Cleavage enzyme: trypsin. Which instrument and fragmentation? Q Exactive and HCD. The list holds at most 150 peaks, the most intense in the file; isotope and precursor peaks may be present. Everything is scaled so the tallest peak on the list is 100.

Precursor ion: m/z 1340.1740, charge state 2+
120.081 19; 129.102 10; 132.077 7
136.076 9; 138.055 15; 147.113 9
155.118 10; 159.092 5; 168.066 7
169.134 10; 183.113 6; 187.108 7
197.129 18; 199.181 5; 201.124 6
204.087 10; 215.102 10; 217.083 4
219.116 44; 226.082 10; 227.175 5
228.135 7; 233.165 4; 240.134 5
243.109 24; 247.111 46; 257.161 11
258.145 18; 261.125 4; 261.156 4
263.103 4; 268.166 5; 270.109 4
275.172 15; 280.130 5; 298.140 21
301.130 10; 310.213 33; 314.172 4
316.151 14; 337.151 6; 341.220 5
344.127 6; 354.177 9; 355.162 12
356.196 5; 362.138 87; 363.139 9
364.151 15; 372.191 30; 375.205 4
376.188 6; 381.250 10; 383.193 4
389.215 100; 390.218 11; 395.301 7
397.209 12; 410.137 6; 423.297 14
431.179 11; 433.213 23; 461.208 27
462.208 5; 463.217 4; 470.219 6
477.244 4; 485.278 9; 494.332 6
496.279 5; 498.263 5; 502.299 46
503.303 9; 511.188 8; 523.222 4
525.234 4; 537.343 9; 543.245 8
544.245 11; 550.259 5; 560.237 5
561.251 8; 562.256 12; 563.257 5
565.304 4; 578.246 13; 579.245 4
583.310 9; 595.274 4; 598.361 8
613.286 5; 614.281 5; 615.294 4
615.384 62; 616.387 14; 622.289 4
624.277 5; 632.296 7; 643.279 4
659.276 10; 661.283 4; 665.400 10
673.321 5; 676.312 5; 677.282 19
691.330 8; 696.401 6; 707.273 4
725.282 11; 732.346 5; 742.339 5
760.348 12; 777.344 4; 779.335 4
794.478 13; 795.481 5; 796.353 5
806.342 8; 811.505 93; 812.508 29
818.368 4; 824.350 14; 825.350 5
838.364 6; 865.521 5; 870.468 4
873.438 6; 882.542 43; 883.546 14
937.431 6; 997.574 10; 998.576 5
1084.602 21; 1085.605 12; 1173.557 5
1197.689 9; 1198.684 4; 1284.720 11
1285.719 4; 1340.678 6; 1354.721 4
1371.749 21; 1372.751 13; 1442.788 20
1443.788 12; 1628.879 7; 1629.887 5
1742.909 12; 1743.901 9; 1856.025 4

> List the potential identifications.
M[+15.9949]VDVTDFINWASSLSDAPVLINQK
Reliability: 99%

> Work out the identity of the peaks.
120.08: F immonium | 129.10: y1-18 | 147.11: y1 | 159.09: W immonium | 169.13: PV-28 internal | 183.11: b2-64 | 187.11: VD-28 internal | 197.13: PV internal | 199.18: LI-28 internal | 201.12: VT internal | 215.10: VD internal | 217.08: TD internal | 219.12: a2 | 227.18: LI internal | 228.14: IN internal | 243.11: NQ internal | 247.11: b2 | 257.16: y2-18 | 258.15: y2-17 | 263.10: DF internal | 268.17: APV internal | 275.17: y2 | 298.14: b3-64 | 301.13: NW internal | 310.21: PVL internal | 314.17: VDV internal | 316.15: DVT internal | 341.22: LIN internal | 344.13: b3-18 | 356.20: INQ internal | 362.14: b3 | 363.14: b3 isotope | 364.15: TDF internal | 372.19: y3-17 | 375.21: FIN internal | 376.19: DFI internal | 381.25: APVL internal | 383.19: DAPV internal | 389.22: y3 | 390.22: y3 isotope | 397.21: b4-64 | 423.30: PVLI internal | 431.18: DVTD internal | 433.21: a4 | 461.21: b4 | 462.21: b4 isotope | 463.22: VTDF internal | 502.30: y4 | 503.30: y4 isotope | 537.34: PVLIN internal | 544.25: b5-18 | 562.26: b5 | 563.26: b5 isotope | 598.36: y5-17 | 613.29: b6-64 | 615.38: y5 | 616.39: y5 isotope | 659.28: b6-18 | 665.40: PVLINQ internal | 677.28: b6 | 760.35: b7-64 | 794.48: y7-17 | 795.48: y7-17 isotope | 796.35: a7 | 806.34: b7-18 | 811.51: y7 | 812.51: y7 isotope | 824.35: b7 | 825.35: b7 isotope | 865.52: y8-17 | 873.44: b8-64 | 882.54: y8 | 883.55: y8 isotope | 937.43: b8 | 997.57: y9 | 998.58: y9 isotope | 1084.60: y10 | 1085.61: y10 isotope | 1173.56: b10-64 | 1197.69: y11 | 1198.68: y11 isotope | 1284.72: y12 | 1285.72: y12 isotope | 1354.72: y13-17 | 1371.75: y13 | 1372.75: y13 isotope | 1442.79: y14 | 1443.79: y14 isotope | 1628.88: y15 | 1629.89: y15 isotope | 1742.91: y16 | 1743.90: y16 isotope

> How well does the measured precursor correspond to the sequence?
The calculated m/z comes out at 1340.1704, for an error of +2.7 ppm.

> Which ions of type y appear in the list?
y1, y2, y3, y4, y5, y7, y8, y9, y10, y11, y12, y13, y14, y15 and y16.

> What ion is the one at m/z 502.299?
m/z 502.299 is due to y4, that is, the last 4 residues (INQK), charge 1+.